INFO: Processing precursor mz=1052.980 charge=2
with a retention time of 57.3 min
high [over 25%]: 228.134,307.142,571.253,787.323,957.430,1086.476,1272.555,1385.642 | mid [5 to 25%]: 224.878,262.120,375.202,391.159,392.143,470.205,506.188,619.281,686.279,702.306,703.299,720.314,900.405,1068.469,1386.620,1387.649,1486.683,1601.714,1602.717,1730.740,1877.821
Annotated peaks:
y10: 1272.555
y8: 957.430
y9: 1086.476
b2: 228.134
y11: 1385.642
y6: 787.323
y2: 307.142
y4: 571.253
b6-18: 702.306
y5: 686.279
y3: 470.205
b3: 375.202
y14: 1730.740
y13: 1601.714
int FED: 392.143
b6-17: 703.299
y9-18: 1068.469
y15: 1877.821
b6: 720.314
y12: 1486.683
int NFED: 506.188
y7: 900.405
int NFE: 391.159
int NF: 262.120
Leading candidate: INFEDTLWEGLTDTYC(cam)K (0.99)
Modifications: carbamidomethylation on C16; Intensity explained: 92%; Cleavages seen: 14 of 16; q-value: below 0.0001; Order not fixed by the main ion series: I1-N2, C16-K17

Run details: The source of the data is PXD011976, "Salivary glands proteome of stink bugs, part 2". The biological source of the sample is Nezara viridula. Sample conditions: material: salivary glands; sex and stage: mature female; extract: soluble protein extract, trypsin digest. The protease here was trypsin. The data come from Q Exactive Plus.